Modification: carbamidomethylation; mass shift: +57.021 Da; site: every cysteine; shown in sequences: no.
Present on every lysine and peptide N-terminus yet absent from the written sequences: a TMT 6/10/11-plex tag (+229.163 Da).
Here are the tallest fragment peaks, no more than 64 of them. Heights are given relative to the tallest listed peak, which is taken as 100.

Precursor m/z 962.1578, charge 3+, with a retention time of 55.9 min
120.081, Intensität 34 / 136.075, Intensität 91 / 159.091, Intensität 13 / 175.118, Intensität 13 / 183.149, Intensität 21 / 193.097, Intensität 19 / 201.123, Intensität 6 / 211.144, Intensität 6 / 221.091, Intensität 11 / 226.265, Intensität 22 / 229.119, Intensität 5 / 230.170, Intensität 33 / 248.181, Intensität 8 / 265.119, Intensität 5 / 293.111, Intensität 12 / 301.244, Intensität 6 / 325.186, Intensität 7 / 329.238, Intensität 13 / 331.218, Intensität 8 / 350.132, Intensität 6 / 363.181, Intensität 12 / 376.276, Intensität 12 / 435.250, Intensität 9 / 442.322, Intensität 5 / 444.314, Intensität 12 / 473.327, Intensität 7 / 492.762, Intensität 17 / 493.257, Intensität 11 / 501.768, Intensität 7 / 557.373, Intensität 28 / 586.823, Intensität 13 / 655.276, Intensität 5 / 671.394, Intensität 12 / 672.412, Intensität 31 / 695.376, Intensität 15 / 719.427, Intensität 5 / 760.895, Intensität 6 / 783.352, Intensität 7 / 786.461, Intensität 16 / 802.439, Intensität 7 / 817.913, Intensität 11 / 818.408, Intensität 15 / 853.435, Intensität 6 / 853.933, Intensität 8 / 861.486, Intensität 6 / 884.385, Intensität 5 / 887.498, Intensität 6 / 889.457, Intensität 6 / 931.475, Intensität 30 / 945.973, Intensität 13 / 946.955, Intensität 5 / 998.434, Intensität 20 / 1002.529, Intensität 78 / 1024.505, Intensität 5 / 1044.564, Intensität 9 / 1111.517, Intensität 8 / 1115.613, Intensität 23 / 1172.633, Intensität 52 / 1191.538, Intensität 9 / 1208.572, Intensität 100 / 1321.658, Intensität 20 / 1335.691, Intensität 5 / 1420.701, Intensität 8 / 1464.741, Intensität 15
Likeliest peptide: TIIDNTDLGYEVLPINTQYEGMR (99%)
PTMs: only the fixed ones; Formula: C124[13C]4H203N30[15N]O42S; Monoisotopic mass: 2883.4527 Da; Intensity explained: 63%; Bonds covered: 17 of 22; Protein match: Mitochondrial outer membrane protein SLC25A46 (SLC25A46, Q96AG3); Protein positions: 348-370; Neutral mass: 2883.452 Da
Fragment ions: 175.118: y1 +R; 363.181: y3 +GM; 783.352: y6 +QYE; 884.385: y7 +T; 998.434: y8 +N; 1111.517: y9 +I; 1208.572: y10 +P; 1321.658: y11 +L; 331.218: b1 +T; 672.412: b4 +IID; 786.461: b5 +N; 887.498: b6 +T; 1002.529: b7 +D; 1115.613: b8 +L; 1172.633: b9 +G; 1335.691: b10 +Y; 1464.741: b11 +E; 1191.538: y10-17; 183.149: int(LP-28); 193.097: int(GY-28); 201.123: int(ID-28); 211.144: int(LP); 221.091: int(GY); 229.119: int(ID); 265.119: int(YE-28); 293.111: int(YE); 325.186: int(PIN); 350.132: int(GYE); 136.075: imm(Y); 230.170: whole tag

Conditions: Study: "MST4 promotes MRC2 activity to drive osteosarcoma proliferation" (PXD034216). Origin (species): Homo sapiens. Recorded for this sample: strain: SaOS-2; material: osteosarcoma cells; tmt mix: MST4 overexpression and empty vector control, three replicates each. enzyme=trypsin. Instrument and fragmentation method: Orbitrap Fusion, HCD.